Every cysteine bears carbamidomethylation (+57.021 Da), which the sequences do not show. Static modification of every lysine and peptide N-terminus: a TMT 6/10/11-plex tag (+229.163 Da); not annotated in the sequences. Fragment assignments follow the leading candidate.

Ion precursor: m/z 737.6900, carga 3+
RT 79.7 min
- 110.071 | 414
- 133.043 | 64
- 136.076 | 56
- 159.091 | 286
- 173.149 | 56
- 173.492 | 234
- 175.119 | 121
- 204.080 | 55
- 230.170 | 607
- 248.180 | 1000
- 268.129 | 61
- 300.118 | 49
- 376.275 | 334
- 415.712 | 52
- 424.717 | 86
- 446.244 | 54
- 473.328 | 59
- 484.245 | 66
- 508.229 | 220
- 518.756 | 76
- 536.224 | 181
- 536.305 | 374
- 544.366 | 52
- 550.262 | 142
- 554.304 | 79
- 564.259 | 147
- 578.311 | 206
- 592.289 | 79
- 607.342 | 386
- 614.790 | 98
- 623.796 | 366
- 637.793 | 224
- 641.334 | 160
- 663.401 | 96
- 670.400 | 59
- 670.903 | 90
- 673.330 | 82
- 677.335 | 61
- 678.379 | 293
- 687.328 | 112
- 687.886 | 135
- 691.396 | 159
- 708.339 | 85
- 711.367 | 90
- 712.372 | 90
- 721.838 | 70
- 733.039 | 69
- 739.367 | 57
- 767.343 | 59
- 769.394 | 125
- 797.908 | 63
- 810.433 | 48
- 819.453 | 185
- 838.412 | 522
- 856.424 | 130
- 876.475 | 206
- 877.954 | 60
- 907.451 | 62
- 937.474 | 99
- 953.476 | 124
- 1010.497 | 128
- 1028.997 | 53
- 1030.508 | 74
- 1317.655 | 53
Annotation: 376.275 y1 +K, 536.305 y2 +C, 607.342 y3 +A, 678.379 y4 +A, 838.412 y5 +C, 937.474 y6 +V, 484.245 b6++, 564.259 b7++ +C, 637.793 b8++ +F, 687.328 b9++ +V, 767.343 b10++ +C, 424.717 b5-H2O++, 110.071 H immonium, 133.043 C(cam) immonium, 159.091 W immonium, 230.170 tag ion
Peptide call: Q[Ammonia-loss]TWHTTCFVCAACK
Chance of being right: 0.70
Alternatives: none found
Precursor neutral mass: 2210.048 Da

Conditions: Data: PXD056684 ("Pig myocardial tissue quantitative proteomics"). The sample was prepared from Sus scrofa domesticus. The proteins were cleaved with trypsin. The spectra come from Orbitrap Fusion, and fragmentation was by HCD.